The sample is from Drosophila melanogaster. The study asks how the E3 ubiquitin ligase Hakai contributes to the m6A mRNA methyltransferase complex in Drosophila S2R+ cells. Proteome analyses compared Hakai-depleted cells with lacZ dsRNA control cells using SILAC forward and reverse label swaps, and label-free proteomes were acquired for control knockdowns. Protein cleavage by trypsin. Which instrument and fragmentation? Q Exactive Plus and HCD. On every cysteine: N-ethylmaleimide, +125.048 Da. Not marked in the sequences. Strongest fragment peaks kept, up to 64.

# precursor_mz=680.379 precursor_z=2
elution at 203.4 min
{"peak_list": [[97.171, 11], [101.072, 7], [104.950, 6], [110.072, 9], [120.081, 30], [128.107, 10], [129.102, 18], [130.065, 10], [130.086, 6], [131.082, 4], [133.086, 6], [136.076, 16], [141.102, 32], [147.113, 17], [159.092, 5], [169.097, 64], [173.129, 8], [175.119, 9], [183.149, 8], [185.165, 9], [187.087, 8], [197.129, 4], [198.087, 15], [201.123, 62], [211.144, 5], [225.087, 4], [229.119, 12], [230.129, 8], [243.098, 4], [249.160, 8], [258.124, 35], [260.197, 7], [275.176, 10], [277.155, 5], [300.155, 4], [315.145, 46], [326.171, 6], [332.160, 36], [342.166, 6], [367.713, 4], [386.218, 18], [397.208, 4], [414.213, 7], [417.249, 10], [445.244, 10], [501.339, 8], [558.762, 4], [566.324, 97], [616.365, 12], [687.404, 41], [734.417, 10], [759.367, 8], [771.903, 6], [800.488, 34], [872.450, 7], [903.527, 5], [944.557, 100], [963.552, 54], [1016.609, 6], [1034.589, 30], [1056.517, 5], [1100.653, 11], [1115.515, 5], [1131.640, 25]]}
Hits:
1. DIPAYIADQILK: secure, 99%
Modifications: none
Elemental formula: C63H102N14O19
Monoisotopic mass: 1358.7446 Da
Share of listed intensity explained: 46%
Protein: Rhomboid-4 (rho-4, Q9VYW6)
Neutral mass: 1358.743 Da
Annotated peaks: 101.072 [Imm-Q], 129.102 [y1-H2O], 130.086 [y1-NH3], 136.076 [Imm-Y], 147.113 [y1], 201.123 [a2], 229.119 [b2], 260.197 [y2], 300.155 [internal-IAD], 326.171 [b3], 332.160 [internal-PAY], 397.208 [b4], 445.244 [internal-IPAY], 501.339 [y4], 566.324 [y10(2+)], 616.365 [y5], 687.404 [y6], 800.488 [y7], 963.552 [y8], 1034.589 [y9], 1131.640 [y10]